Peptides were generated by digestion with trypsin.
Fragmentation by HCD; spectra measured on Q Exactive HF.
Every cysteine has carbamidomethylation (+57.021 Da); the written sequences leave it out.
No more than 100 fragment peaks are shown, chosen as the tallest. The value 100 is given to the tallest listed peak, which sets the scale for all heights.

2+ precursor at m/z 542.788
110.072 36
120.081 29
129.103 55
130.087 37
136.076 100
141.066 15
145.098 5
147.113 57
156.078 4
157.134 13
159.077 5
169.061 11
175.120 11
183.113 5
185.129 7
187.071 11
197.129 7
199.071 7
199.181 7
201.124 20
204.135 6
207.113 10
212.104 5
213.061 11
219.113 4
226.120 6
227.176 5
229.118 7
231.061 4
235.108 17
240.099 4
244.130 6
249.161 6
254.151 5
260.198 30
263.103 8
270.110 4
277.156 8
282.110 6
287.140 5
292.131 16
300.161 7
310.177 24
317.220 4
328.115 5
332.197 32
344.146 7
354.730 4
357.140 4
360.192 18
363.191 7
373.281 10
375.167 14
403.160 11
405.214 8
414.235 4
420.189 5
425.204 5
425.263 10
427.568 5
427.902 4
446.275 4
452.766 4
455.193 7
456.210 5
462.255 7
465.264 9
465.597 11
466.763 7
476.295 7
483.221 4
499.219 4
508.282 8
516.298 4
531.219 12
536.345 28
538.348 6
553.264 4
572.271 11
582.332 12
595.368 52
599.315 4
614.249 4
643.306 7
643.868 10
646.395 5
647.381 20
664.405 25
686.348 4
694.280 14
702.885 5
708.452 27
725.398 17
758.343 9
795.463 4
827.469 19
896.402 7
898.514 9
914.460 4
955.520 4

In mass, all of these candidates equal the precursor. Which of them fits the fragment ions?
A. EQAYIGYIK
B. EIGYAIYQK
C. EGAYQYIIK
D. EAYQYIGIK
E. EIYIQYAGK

Answer: C
Matched fragment ions of the b and y series: 5 for A, 3 for B, 10 for C, 4 for D and 3 for E.

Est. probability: 99%
Peaks accounted for:
129.103  y1-H2O
130.087  y1-NH3
136.076  Imm-Y
147.113  y1
159.077  a2
169.061  b2-H2O
187.071  b2
240.099  b3-H2O
260.198  y2
292.131  int. GAY
373.281  y3
403.160  b4-H2O
405.214  int. QYI
414.235  y6(2+)
420.189  int. GAYQ
455.193  int. YQY
531.219  b5-H2O
536.345  y4
647.381  y5-NH3
664.405  y5
694.280  b6-H2O
827.469  y6
898.514  y7
955.520  y8